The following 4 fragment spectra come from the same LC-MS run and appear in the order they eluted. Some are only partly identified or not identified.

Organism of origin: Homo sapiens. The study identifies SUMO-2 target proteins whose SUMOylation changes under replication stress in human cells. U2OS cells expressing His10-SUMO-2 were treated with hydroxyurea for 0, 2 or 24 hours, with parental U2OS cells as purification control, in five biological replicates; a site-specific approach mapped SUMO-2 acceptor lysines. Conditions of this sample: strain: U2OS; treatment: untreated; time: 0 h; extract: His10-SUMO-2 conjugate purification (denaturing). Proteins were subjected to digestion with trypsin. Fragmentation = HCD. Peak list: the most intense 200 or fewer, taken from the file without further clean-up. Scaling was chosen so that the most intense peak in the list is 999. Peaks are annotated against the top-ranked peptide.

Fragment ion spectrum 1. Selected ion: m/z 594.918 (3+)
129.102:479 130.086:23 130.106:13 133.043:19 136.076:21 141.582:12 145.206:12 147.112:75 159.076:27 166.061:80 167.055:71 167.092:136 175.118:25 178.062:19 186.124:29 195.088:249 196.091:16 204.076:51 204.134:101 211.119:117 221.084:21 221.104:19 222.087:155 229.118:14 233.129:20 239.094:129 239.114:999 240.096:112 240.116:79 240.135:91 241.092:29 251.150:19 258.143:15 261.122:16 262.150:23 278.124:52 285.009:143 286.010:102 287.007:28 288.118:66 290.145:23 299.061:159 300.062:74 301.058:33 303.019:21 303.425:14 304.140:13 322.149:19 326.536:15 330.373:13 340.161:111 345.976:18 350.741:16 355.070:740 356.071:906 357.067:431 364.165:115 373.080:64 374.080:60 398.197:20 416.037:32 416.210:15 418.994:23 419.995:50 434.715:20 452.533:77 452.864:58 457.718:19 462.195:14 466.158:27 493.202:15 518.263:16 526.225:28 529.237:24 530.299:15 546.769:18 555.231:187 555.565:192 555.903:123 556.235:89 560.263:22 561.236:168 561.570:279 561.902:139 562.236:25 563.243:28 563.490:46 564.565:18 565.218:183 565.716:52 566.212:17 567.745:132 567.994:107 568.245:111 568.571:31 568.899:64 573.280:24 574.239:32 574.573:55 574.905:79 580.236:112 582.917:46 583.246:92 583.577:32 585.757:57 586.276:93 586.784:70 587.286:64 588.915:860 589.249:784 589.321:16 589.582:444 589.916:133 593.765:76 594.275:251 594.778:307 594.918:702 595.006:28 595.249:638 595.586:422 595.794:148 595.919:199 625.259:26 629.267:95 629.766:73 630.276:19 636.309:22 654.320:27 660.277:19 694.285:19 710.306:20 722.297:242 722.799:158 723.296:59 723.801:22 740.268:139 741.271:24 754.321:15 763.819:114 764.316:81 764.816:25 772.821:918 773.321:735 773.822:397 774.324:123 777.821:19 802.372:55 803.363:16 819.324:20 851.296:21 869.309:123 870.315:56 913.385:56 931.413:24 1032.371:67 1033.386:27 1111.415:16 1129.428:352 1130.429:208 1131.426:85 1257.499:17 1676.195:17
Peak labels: 147.11 [y1 +K]; 204.13 [y2 +G]; 364.17 [y3 +C[Carbamidomethyl]]; 493.20 [y4 +E]; 580.24 [y5 +S]; 740.27 [y6 +C[Carbamidomethyl]]; 869.31 [y7 +E]; 1032.37 [y8 +Y]; 1129.43 [y9 +P]; 565.22 [y9^2+]; 629.27 [y10^2+ +K]; 722.30 [y12^2+ +GE]; 772.82 [y13^2+ +T]; 561.24 [y14^3+ +H]; 239.11 [b2 +TH]; 340.16 [b3 +T]; 526.23 [b5 +GE]; 654.32 [b6 +K]; 457.72 [b8^2+ +PY]; 129.10 [y1-H2O]; 130.09 [y1-NH3]; 186.12 [y2-H2O]; 851.30 [y7-H2O]; 1111.42 [y9-H2O]; 763.82 [y13-H2O^2+]; 221.10 [b2-H2O]; 322.15 [b3-H2O]; 636.31 [b6-H2O]; 211.12 [a2]; 588.92 [p-H2O^3+]; 594.92 [p^3+]; 159.08 [int(TG)]; 233.13 [int(PY-CO)]; 240.14 [int(EK-H2O)]; 258.14 [int(EK)]; 261.12 [int(PY)]; 288.12 [int(TGE)]; 416.21 [int(TGEK)]; 518.26 [int(EKPY)]; 133.04 [Imm-C(cam)]; 136.08 [Imm-Y]; 130.11 [y1-H2O iso1]; 240.12 [b2 iso1]; 561.57 [y14^3+ iso1]; 561.90 [y14^3+ iso2]; 562.24 [y14^3+ iso3]; 565.72 [y9^2+ iso1]; 589.25 [p-H2O^3+ iso1]; 589.58 [p-H2O^3+ iso2]; 589.92 [p-H2O^3+ iso3]; 595.25 [p^3+ iso1]; 595.59 [p^3+ iso2]; 595.92 [p^3+ iso3]; 629.77 [y10^2+ iso1]; 722.80 [y12^2+ iso1]; 723.30 [y12^2+ iso2]; 723.80 [y12^2+ iso3]; 741.27 [y6 iso1]; 764.32 [y13-H2O^2+ iso1]; 764.82 [y13-H2O^2+ iso2]; 773.32 [y13^2+ iso1]; 773.82 [y13^2+ iso2]; 774.32 [y13^2+ iso3]; 870.32 [y7 iso1]; 1130.43 [y9 iso1]; 1131.43 [y9 iso2]
Leading candidate: THTGEKPYEC[Carbamidomethyl]SEC[Carbamidomethyl]GK [favoured, 70%] or THTGEKPYEC[Carbamidomethyl]SQ[Deamidated]C[Carbamidomethyl]GK [outside chance, 20%]
More than one peptide fits the precursor and some of the fragments.

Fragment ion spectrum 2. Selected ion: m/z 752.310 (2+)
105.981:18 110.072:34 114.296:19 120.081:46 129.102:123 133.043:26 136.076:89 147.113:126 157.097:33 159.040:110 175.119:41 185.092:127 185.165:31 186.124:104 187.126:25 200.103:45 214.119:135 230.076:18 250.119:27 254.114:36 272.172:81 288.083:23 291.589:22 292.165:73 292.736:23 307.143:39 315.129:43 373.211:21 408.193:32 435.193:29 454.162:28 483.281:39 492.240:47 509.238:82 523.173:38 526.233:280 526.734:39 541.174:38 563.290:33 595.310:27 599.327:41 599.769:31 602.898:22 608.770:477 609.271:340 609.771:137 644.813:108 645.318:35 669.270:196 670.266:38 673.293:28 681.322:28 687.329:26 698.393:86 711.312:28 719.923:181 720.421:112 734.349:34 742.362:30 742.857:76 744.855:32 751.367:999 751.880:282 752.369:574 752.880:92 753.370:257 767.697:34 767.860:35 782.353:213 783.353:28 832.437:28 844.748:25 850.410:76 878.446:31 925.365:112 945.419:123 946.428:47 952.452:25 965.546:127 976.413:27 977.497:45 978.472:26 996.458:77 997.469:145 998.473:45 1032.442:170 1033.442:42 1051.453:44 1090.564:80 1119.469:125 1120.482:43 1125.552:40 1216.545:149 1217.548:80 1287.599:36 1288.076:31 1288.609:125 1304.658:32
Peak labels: 147.11 [y1 +K]; 307.14 [y2 +C[Carbamidomethyl]]; 408.19 [y3 +T]; 509.24 [y4 +T]; 669.27 [y5 +C[Carbamidomethyl]]; 782.35 [y6 +I]; 945.42 [y7 +Y]; 1032.44 [y8 +S]; 1119.47 [y9 +S]; 1216.55 [y10 +P]; 608.77 [y10^2+]; 673.29 [y11^2+ +E]; 159.04 [b1 +[Carbamyl]-D]; 288.08 [b2 +E]; 129.10 [y1-H2O]; 599.77 [y10-H2O^2+]; 454.16 [b4-H2O]; 133.04 [Imm-C(cam)]; 136.08 [Imm-Y]; 609.27 [y10^2+ iso1]; 609.77 [y10^2+ iso2]; 783.35 [y6 iso1]; 946.43 [y7 iso1]; 1033.44 [y8 iso1]; 1120.48 [y9 iso1]; 1217.55 [y10 iso1]
Leading candidate: [Carbamyl]-DEPSSYIC[Carbamidomethyl]TTC[Carbamidomethyl]K [secure, 99%]
Mods: carbamylation on the N-terminus, carbamidomethylation on C8 and carbamidomethylation on C11
Formula: C60H94N16O25S2
Protein's organism: Homo sapiens

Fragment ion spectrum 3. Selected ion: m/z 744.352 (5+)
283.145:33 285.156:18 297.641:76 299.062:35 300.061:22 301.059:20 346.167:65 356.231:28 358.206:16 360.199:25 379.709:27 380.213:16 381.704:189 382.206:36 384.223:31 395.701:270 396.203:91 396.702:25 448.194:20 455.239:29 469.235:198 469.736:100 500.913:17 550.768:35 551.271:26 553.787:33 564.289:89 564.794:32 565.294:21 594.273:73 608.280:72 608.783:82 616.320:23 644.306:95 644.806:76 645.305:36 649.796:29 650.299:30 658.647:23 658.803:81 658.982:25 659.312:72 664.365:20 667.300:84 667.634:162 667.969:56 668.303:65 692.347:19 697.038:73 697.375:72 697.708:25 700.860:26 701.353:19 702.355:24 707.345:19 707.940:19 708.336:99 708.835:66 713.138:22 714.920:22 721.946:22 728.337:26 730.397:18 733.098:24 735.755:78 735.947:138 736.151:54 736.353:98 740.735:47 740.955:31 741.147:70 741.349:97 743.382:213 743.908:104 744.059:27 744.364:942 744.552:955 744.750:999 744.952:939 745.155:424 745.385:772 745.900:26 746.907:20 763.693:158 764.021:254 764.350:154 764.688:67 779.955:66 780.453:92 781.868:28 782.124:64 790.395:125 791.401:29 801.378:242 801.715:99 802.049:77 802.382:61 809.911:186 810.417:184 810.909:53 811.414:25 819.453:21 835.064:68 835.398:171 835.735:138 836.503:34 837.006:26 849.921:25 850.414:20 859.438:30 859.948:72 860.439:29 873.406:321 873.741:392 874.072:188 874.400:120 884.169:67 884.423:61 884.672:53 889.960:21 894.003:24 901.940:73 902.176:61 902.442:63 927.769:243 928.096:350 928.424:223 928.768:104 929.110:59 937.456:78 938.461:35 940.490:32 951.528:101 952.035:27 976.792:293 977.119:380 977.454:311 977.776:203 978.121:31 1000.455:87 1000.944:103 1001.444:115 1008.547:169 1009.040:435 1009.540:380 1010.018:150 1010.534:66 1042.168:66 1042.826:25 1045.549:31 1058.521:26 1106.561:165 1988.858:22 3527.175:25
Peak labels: 658.65 [y16^3+]; 763.69 [y19^3+ +GEE]; 801.38 [y20^3+ +L]; 835.06 [y21^3+ +T]; 873.41 [y22^3+ +D]; 927.77 [y23^3+ +Y]; 976.79 [y24^3+ +F]; 1042.17 [y26^3+ +PV]; 594.27 [b5]; 297.64 [b5^2+]; 346.17 [b6^2+ +P]; 790.40 [b7 +V]; 395.70 [b7^2+]; 937.46 [b8 +F]; 469.24 [b8^2+]; 550.77 [b9^2+ +Y]; 608.28 [b10^2+ +D]; 658.80 [b11^2+ +T]; 736.35 [y12-NH3^2+]; 649.80 [b11-H2O^2+]; 396.20 [b7^2+ iso1]; 396.70 [b7^2+ iso2]; 469.74 [b8^2+ iso1]; 551.27 [b9^2+ iso1]; 608.78 [b10^2+ iso1]; 650.30 [b11-H2O^2+ iso1]; 658.98 [y16^3+ iso1]; 764.02 [y19^3+ iso1]; 764.35 [y19^3+ iso2]; 764.69 [y19^3+ iso3]; 791.40 [b7 iso1]; 801.72 [y20^3+ iso1]; 802.05 [y20^3+ iso2]; 802.38 [y20^3+ iso3]; 835.40 [y21^3+ iso1]; 835.74 [y21^3+ iso2]; 873.74 [y22^3+ iso1]; 874.07 [y22^3+ iso2]; 874.40 [y22^3+ iso3]; 928.10 [y23^3+ iso1]; 928.42 [y23^3+ iso2]; 938.46 [b8 iso1]; 977.12 [y24^3+ iso1]; 977.45 [y24^3+ iso2]
Leading candidate: [Carbamyl]-AAHRDPVFYDTLGEEAREEEEGIREEEEQLK [probable, 90%]
Mods: carbamylation on the N-terminus
Formula: C157H241N45O60
Protein's organism: Homo sapiens

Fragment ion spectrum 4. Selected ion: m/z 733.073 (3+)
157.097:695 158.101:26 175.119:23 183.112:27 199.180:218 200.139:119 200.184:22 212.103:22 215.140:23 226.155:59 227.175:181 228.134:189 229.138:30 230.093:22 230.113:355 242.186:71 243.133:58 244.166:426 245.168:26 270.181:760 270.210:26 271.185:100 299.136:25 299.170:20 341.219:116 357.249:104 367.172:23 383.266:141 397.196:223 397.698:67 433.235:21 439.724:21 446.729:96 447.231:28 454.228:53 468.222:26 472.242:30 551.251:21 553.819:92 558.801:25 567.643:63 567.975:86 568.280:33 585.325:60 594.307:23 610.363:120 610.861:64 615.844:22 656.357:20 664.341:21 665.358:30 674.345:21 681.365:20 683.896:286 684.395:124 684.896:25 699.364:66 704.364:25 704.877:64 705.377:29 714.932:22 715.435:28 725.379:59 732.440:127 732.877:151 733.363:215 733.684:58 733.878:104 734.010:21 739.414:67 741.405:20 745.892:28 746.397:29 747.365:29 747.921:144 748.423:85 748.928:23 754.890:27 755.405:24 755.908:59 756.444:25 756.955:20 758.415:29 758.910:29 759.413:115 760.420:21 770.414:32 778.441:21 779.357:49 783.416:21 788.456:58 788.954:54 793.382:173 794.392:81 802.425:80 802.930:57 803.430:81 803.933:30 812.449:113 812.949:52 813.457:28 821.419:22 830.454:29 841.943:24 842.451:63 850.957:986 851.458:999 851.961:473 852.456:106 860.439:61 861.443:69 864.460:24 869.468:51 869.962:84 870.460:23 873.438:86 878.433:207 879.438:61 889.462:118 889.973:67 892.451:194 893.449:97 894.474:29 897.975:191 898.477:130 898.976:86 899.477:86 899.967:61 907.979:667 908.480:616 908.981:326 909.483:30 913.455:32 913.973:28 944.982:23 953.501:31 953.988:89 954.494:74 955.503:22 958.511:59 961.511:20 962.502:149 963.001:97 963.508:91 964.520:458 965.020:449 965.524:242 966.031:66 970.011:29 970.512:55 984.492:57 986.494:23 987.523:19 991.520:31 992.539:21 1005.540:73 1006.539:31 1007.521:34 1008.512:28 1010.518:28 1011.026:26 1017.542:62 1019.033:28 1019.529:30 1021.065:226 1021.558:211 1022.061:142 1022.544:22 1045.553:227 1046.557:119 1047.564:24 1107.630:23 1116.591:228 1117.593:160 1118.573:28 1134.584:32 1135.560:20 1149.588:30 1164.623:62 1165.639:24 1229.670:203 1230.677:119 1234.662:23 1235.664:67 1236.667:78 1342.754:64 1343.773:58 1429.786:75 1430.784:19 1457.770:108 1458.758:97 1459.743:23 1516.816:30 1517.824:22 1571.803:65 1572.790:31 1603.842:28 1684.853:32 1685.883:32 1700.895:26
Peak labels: 244.17 [y2 +PK]; 357.25 [y3 +L]; 715.44 [y6 +ETK]; 830.45 [y7 +D]; 958.51 [y8 +Q]; 1045.55 [y9 +S]; 1116.59 [y10 +A]; 558.80 [y10^2+]; 1229.67 [y11 +L]; 1342.75 [y12 +L]; 1429.79 [y13 +S]; 1516.82 [y14 +S]; 1603.84 [y15 +S]; 802.43 [y15^2+]; 1700.90 [y16 +P]; 850.96 [y16^2+]; 907.98 [y17^2+ +N]; 964.52 [y18^2+ +I]; 1021.07 [y19^2+ +I]; 157.10 [b1 +[Carbamyl]-I]; 270.18 [b2 +I]; 383.27 [b3 +I]; 226.16 [y2-H2O]; 812.45 [y7-H2O]; 841.94 [y16-H2O^2+]; 842.45 [y16-NH3^2+]; 1017.54 [b19-NH3^2+]; 242.19 [a2]; 199.18 [int(II-CO)]; 200.14 [int(IN-CO)]; 212.10 [int(NP)]; 227.18 [int(II)]; 228.13 [int(IN)]; 299.14 [int(NPS)]; 341.22 [int(IIN)]; 472.24 [int(PSSSL)]; 585.33 [int(PSSSLL)]; 158.10 [b1 iso1]; 200.18 [int(II-CO) iso1]; 229.14 [int(IN) iso1]; 245.17 [y2 iso1]; 271.19 [b2 iso1]; 802.93 [y15^2+ iso1]; 803.43 [y15^2+ iso2]; 803.93 [y15^2+ iso3]; 813.46 [y7-H2O iso1]; 851.46 [y16^2+ iso1]; 851.96 [y16^2+ iso2]; 852.46 [y16^2+ iso3]; 908.48 [y17^2+ iso1]; 908.98 [y17^2+ iso2]; 909.48 [y17^2+ iso3]; 965.02 [y18^2+ iso1]; 965.52 [y18^2+ iso2]; 966.03 [y18^2+ iso3]; 1021.56 [y19^2+ iso1]; 1022.06 [y19^2+ iso2]; 1046.56 [y9 iso1]; 1047.56 [y9 iso2]; 1117.59 [y10 iso1]; 1230.68 [y11 iso1]; 1430.78 [y13 iso1]; 1517.82 [y14 iso1]
Leading candidate: [Carbamyl]-IIINPSSSLLASQDETKLPK [secure, 99%]
Mods: carbamylation on the N-terminus
Formula: C96H165N25O33
Protein's organism: Homo sapiens